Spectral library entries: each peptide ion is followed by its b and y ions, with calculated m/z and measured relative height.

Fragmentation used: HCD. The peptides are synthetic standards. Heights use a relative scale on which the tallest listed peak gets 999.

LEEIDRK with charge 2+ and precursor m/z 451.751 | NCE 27
147.113 : 110 <y1>
243.134 : 480 <b2>
303.214 : 140 <y2>
330.687 : 90 <y5++>
372.177 : 90 <b3>
395.209 : 200 <y6++>
418.241 : 130 <y3>
531.325 : 290 <y4>
600.288 : 20 <b5>
660.367 : 999 <y5>
789.410 : 410 <y6>

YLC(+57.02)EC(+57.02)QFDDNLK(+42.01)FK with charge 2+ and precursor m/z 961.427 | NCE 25
147.113 : 110 <y1>
277.155 : 180 <b2>
294.181 : 370 <y2>
437.185 : 330 <b3>
464.287 : 330 <y3>
566.228 : 140 <b4>
577.371 : 90 <y4>
678.816 : 120 <y10++>
691.414 : 140 <y5>
726.259 : 90 <b5>
806.441 : 180 <y6>
814.840 : 180 <b12++>
823.353 : 999 <y12++>
854.317 : 110 <b6>
879.895 : 120 <y13++>
921.468 : 490 <y7>
1001.386 : 80 <b7>
1068.536 : 649 <y8>
1116.412 : 50 <b8>
1196.595 : 360 <y9>
1231.439 : 20 <b9>
1356.625 : 509 <y10>
1458.566 : 90 <b11>
1485.668 : 340 <y11>
1628.672 : 80 <b12>
1645.698 : 170 <y12>

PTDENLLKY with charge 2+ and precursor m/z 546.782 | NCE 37
182.081 : 140 <y1>
199.108 : 230 <b2>
310.176 : 999 <y2>
314.135 : 470 <b3>
423.260 : 170 <y3>
443.177 : 440 <b4>
536.344 : 40 <y4>
557.220 : 819 <b5>
650.387 : 40 <y5>
670.304 : 500 <b6>
779.430 : 50 <y6>
783.388 : 30 <b7>
894.457 : 70 <y7>
995.504 : 140 <y8>

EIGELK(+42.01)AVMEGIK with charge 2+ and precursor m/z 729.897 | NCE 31
147.113 : 160 <y1>
243.134 : 120 <b2>
260.197 : 30 <y2>
300.155 : 220 <b3>
317.218 : 150 <y3>
429.198 : 90 <b4>
446.261 : 170 <y4>
459.260 : 120 <y8++>
515.802 : 130 <y9++>
577.301 : 390 <y5>
676.370 : 360 <y6>
712.388 : 30 <b6>
747.407 : 999 <y7>
917.512 : 759 <y8>
1013.534 : 400 <b9>
1030.597 : 480 <y9>
1159.639 : 90 <y10>
1216.661 : 569 <y11>

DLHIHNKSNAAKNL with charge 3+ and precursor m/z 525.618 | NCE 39
132.102 : 110 <y1>
229.118 : 190 <b2>
246.145 : 140 <y2>
308.664 : 40 <b5++>
315.682 : 80 <y6++>
359.198 : 70 <y7++>
365.685 : 30 <b6++>
366.177 : 999 <b3>
374.240 : 130 <y3>
429.733 : 70 <b7++>
445.277 : 60 <y4>
473.249 : 90 <b8++>
479.261 : 250 <b4>
480.267 : 60 <y9++>
516.314 : 40 <y5>
530.270 : 30 <b9++>
548.797 : 80 <y10++>
565.789 : 80 <b10++>
601.307 : 90 <b11++>
605.339 : 20 <y11++>
616.320 : 110 <b5>
630.357 : 80 <y6>
665.355 : 70 <b12++>
673.868 : 20 <y12++>
717.389 : 60 <y7>
722.376 : 20 <b13++>
730.363 : 70 <b6>
845.484 : 20 <y8>
858.458 : 20 <b7>
959.527 : 30 <y9>
1059.533 : 10 <b9>
1096.586 : 20 <y10>
1130.570 : 10 <b10>
1201.607 : 20 <b11>

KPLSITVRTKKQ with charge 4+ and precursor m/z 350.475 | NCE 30
138.089 : 10 <y2++>
147.076 : 360 <y1>
226.155 : 190 <b2>
275.171 : 80 <y2>
287.515 : 20 <y7+++>
330.711 : 20 <y5++>
332.878 : 20 <b9+++>
339.239 : 150 <b3>
380.245 : 160 <y6++>
426.271 : 519 <b4>
430.769 : 999 <y7++>
487.311 : 80 <y8++>
504.314 : 30 <y4>
530.827 : 90 <y9++>
539.355 : 40 <b5>
660.415 : 40 <y5>
759.484 : 20 <y6>
860.531 : 40 <y7>

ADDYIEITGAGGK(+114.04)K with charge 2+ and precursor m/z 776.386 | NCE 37
147.113 : 30 <y1>
187.071 : 220 <b2>
302.098 : 999 <b3>
389.251 : 240 <y2>
446.272 : 180 <y3>
465.162 : 190 <b4>
503.294 : 360 <y4>
574.331 : 160 <y5>
578.246 : 50 <b5>
631.352 : 420 <y6>
707.288 : 30 <b6>
732.400 : 649 <y7>
845.484 : 290 <y8>
974.527 : 430 <y9>
1087.611 : 170 <y10>

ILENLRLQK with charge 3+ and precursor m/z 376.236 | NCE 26
147.113 : 100 <y1>
227.175 : 40 <b2>
275.171 : 20 <y2>
386.245 : 100 <y6++>
388.255 : 20 <y3>
450.767 : 509 <y7++>
507.309 : 999 <y8++>
544.357 : 40 <y4>
657.441 : 70 <y5>
739.446 : 30 <b6>
771.484 : 220 <y6>
900.526 : 90 <y7>

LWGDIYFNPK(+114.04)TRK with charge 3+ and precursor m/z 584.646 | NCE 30
147.113 : 20 <y1>
300.171 : 130 <b2>
303.214 : 10 <y2>
372.230 : 60 <y5++>
404.262 : 30 <y3>
429.251 : 40 <y6++>
472.219 : 20 <b4>
502.785 : 70 <y7++>
584.317 : 210 <y8++>
640.859 : 160 <y9++>
646.399 : 10 <y4>
698.373 : 90 <y10++>
726.883 : 999 <y11++>
743.452 : 270 <y5>
819.923 : 370 <y12++>
857.495 : 160 <y6>
1004.564 : 120 <y7>
1167.627 : 60 <y8>

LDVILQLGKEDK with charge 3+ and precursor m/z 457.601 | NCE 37
147.113 : 400 <y1>
229.118 : 709 <b2>
262.140 : 280 <y2>
288.653 : 30 <y5++>
328.187 : 609 <b3>
345.195 : 10 <y6++>
391.182 : 310 <y3>
409.224 : 40 <y7++>
441.271 : 120 <b4>
465.766 : 190 <y8++>
519.277 : 220 <y4>
522.308 : 50 <y9++>
571.843 : 10 <y10++>
576.299 : 849 <y5>
689.383 : 999 <y6>
817.441 : 220 <y7>
930.525 : 589 <y8>
1043.609 : 110 <y9>

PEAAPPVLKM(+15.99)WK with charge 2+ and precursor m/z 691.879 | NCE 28
147.113 : 20 <y1>
227.103 : 330 <b2>
298.140 : 579 <b3>
333.192 : 40 <y2>
369.177 : 759 <b4>
459.267 : 30 <y7++>
466.230 : 80 <b5>
480.228 : 50 <y3>
507.794 : 410 <y8++>
543.312 : 50 <y9++>
578.831 : 130 <y10++>
608.323 : 50 <y4>
618.826 : 20 <b11++>
643.352 : 70 <y11++>
662.351 : 30 <b7>
721.407 : 50 <y5>
775.435 : 30 <b8>
820.475 : 20 <y6>
903.530 : 10 <b9>
917.528 : 130 <y7>
1014.581 : 999 <y8>
1085.618 : 90 <y9>
1156.655 : 150 <y10>
1285.697 : 30 <y11>